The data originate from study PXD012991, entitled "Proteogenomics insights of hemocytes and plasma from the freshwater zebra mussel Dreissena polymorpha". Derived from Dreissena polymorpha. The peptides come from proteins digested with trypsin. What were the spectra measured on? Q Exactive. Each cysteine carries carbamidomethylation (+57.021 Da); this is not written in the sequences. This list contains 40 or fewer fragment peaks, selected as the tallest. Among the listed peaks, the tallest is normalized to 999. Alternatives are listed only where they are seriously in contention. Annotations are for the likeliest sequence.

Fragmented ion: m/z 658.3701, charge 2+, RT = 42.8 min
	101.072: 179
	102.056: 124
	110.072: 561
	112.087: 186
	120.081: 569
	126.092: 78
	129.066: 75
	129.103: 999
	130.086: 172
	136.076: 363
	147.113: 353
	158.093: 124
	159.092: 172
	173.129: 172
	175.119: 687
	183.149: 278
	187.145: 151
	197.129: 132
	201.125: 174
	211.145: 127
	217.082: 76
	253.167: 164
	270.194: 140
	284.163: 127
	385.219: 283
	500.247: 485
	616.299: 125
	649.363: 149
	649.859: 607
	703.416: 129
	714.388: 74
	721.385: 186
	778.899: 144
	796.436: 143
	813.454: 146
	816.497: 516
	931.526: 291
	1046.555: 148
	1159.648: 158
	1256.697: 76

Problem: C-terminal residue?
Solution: Arginine, i.e. R.

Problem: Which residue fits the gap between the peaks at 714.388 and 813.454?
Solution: The interval measures 99.066 and matches valine (V), residue mass 99.068.

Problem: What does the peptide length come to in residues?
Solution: Length: 11 residues.

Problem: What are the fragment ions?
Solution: 175.12 (y1), 703.42 (y6), 816.50 (y7), 931.53 (y8), 1046.56 (y9), 1159.65 (y10), 270.19 (b2), 385.22 (b3), 500.25 (b4), 714.39 (b6), 813.45 (b7), 158.09 (y1-17), 253.17 (b2-17), 796.44 (b7-17), 649.36 (prec-18^2+), 649.86 (prec-17^2+), 173.13 (int(TV-28)), 201.13 (int(TV)), 101.07 (Q immonium), 112.09 (R-17 immonium)

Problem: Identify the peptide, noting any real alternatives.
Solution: RIDDITVIQSR (very strong, 99%)